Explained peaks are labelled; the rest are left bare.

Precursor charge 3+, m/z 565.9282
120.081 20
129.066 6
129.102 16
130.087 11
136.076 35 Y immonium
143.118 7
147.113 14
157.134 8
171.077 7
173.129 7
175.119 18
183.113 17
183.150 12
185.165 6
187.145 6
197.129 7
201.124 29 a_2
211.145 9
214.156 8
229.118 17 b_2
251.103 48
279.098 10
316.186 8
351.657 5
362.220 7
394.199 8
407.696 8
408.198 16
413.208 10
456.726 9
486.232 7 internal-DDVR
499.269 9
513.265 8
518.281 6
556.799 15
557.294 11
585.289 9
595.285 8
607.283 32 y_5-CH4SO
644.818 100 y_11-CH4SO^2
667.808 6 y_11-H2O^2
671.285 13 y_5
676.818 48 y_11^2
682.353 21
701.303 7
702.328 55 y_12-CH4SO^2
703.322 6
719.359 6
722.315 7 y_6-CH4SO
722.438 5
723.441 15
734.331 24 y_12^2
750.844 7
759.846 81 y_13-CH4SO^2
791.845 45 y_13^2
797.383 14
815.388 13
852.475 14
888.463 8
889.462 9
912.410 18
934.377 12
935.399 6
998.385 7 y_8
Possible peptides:
  IDDVRVPDDERM[Oxidation]GY 90%
Monoisotopic mass: 1694.7570 Da
Intensity explained: 49%
Protein: T-complex protein 1 subunit epsilon (cct-5, P47209)
Protein positions: 529-542
Protein's organism: Caenorhabditis elegans
Order not shown by the fragments: V4-V6, P7-D9, E10-Y14

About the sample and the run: The study's record names Caenorhabditis elegans and Homo sapiens. Digested with trypsin. Precursors were fragmented using HCD; instrument: Q Exactive HF.